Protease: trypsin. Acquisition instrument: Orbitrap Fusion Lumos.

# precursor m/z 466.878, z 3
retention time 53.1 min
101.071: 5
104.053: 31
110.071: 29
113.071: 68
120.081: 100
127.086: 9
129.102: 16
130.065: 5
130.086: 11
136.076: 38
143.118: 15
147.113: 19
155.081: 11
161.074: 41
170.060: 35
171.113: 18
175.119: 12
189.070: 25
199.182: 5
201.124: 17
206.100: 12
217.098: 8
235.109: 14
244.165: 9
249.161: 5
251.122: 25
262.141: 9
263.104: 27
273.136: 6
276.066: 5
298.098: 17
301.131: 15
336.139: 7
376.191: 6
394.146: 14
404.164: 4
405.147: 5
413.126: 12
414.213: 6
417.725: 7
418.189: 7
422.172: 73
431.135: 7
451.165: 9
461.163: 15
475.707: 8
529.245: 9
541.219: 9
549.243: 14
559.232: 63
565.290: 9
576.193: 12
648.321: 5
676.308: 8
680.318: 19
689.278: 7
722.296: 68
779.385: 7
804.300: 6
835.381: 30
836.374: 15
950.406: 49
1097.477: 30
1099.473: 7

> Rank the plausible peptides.
LGMFDIYHC[Carbamidomethyl]DK
Match probability: 99%

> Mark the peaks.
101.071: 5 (none)
104.053: 31 (immonium M)
110.071: 29 (immonium H)
113.071: 68 (none)
120.081: 100 (immonium F)
127.086: 9 (none)
129.102: 16 (y1-H2O+)
130.065: 5 (none)
130.086: 11 (y1-NH3+)
136.076: 38 (immonium Y)
143.118: 15 (a2+)
147.113: 19 (y1+)
155.081: 11 (none)
161.074: 41 (internal GM-CO)
170.060: 35 (none)
171.113: 18 (b2+)
175.119: 12 (none)
189.070: 25 (internal GM)
199.182: 5 (none)
201.124: 17 (none)
206.100: 12 (none)
217.098: 8 (none)
235.109: 14 (internal FD-CO)
244.165: 9 (none)
249.161: 5 (none)
251.122: 25 (none)
262.141: 9 (y2+)
263.104: 27 (internal FD)
273.136: 6 (internal YH-CO)
276.066: 5 (internal C[Carbamidomethyl]D)
298.098: 17 (internal HC[Carbamidomethyl])
301.131: 15 (internal YH)
336.139: 7 (internal GMF)
376.191: 6 (internal FDI)
394.146: 14 (internal MFD)
404.164: 4 (y3-H2O+)
405.147: 5 (y3-NH3+)
413.126: 12 (internal HC[Carbamidomethyl]D)
414.213: 6 (internal IYH)
417.725: 7 (none)
418.189: 7 (y6++)
422.172: 73 (y3+)
431.135: 7 (none)
451.165: 9 (internal GMFD)
461.163: 15 (internal YHC[Carbamidomethyl])
475.707: 8 (y7++)
529.245: 9 (internal DIYH)
541.219: 9 (y4-H2O+)
549.243: 14 (y8++)
559.232: 63 (y4+)
565.290: 9 (none)
576.193: 12 (internal YHC[Carbamidomethyl]D)
648.321: 5 (none)
676.308: 8 (none)
680.318: 19 (none)
689.278: 7 (none)
722.296: 68 (y5+)
779.385: 7 (none)
804.300: 6 (none)
835.381: 30 (y6+)
836.374: 15 (none)
950.406: 49 (y7+)
1097.477: 30 (y8+)
1099.473: 7 (none)